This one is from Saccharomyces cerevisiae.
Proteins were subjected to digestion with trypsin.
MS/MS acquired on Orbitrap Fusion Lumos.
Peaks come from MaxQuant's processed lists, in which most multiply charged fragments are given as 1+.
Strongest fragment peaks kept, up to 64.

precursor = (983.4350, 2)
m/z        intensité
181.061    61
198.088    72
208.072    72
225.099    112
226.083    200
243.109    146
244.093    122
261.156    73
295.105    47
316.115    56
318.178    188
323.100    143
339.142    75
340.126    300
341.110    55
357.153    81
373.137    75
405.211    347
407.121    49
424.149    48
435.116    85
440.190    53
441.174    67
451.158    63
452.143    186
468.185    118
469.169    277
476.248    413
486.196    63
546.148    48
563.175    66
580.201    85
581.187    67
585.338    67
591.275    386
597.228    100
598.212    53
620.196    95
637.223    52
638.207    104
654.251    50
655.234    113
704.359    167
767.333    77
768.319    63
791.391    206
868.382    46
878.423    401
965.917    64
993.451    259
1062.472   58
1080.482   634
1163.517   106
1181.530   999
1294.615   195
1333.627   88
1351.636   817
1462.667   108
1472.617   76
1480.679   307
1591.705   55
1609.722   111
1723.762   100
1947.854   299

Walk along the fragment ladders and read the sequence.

Precursor m/z 983.4350 at 2+ works out to 1964.855 Da neutral mass.

With water plus a proton (19.018) as the starting point, the y ladder from the C-terminus reads:
y2 261.156: +242.138 = possibly E + L/I, or K + N (order not shown)
y3 318.178: +57.022 = G
y4 405.211: +87.033 = S
y5 476.248: +71.037 = A
y6 591.275: +115.027 = D
y7 704.359: +113.084 = L/I
y8 791.391: +87.032 = S
y9 878.423: +87.032 = S
y10 993.451: +115.028 = D
y11 1080.482: +87.031 = S
y12 1181.530: +101.048 = T
y13 1294.615: +113.085 = L/I
y14 1351.636: +57.021 = G
y15 1480.679: +129.043 = E
y16 1609.722: +129.043 = E
y17 1723.762: +114.040 = N
Remainder from the last y ion to MH+: 242.10 = possibly N + Q (order not shown)

The b series is read from the N-terminus and starts from a proton (1.007):
b2 243.109: +242.102 = possibly N + Q (order not shown)
b3 357.153: +114.044 = N
b4 486.196: +129.043 = E

That gives {242.102}NEEGLTSDSSLDASG{242.138}; these steps do not settle the rest. L stands for leucine or isoleucine, which have the same mass.

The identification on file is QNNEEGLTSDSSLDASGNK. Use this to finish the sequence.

- QN: calculated 242.102, observed 242.102
- NK: calculated 242.138, observed 242.138
Whole peptide: calculated 1964.856 Da, measured 1964.855.

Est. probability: 99%
Peak assignments:
261.156  y2
318.178  y3
405.211  y4
476.248  y5
591.275  y6
704.359  y7
791.391  y8
878.423  y9
993.451  y10
1080.482  y11
1181.530  y12
1294.615  y13
1351.636  y14
1480.679  y15
1609.722  y16
1723.762  y17
243.109  b2
357.153  b3
486.196  b4
1062.472  y11-H2O
1163.517  y12-H2O
1333.627  y14-H2O
1462.667  y15-H2O
1591.705  y16-H2O
225.099  b2-H2O
226.083  b2-NH3
339.142  b3-H2O
340.126  b3-NH3
468.185  b4-H2O
469.169  b4-NH3
597.228  b5-H2O
598.212  b5-NH3
654.251  b6-H2O
655.234  b6-NH3
767.333  b7-H2O
768.319  b7-NH3
868.382  b8-H2O
1472.617  b14-H2O
244.093  int(NE)
316.115  int(EEG)
373.137  int(NEE)